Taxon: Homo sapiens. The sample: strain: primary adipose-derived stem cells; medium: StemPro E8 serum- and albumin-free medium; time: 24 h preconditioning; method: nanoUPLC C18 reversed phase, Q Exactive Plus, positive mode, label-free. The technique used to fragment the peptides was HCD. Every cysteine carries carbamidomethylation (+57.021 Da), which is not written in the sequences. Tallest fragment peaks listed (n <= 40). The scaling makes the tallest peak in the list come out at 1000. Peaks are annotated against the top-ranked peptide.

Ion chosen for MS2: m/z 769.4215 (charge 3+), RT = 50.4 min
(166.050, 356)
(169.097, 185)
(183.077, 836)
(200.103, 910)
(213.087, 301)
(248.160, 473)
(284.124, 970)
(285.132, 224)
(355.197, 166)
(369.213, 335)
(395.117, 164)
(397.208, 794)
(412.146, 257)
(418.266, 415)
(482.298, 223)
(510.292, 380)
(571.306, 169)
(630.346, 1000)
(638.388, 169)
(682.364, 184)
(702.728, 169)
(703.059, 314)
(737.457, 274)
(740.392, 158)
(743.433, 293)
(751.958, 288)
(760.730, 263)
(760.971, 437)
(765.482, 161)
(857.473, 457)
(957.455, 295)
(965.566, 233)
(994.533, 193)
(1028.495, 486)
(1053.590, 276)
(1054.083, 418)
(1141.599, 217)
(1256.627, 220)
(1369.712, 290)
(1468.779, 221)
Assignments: y(2) 248.160, y(4) 418.266, y(6) 630.346, y(7) 743.433, y(8) 857.473, y(9) 994.533, y(10) 1141.599, y(10)++ 571.306, y(11) 1256.627, y(12) 1369.712, y(13) 1468.779, y(19)++ 1053.590, y(19)+++ 702.728, b(2) 200.103, b(2)-NH3 183.077, PA internal 169.097, PD internal 213.087, PAD internal 284.124, PADL internal 397.208, PADLL internal 510.292, PADLLK internal 638.388, y(19)+++ isotope 703.059, y(19)++ isotope 1054.083
Leading candidate: AQPADLLKVLDFHNLPDGITK as its M+1 isotope (probable)
Formula: C105H169N27O31
Calculated monoisotopic mass: 2304.2478 Da
Share of listed intensity explained: 68%
Bond coverage: 11 of 20
Protein match: Collagen alpha-1(V) chain (COL5A1, P20908)
Species: Homo sapiens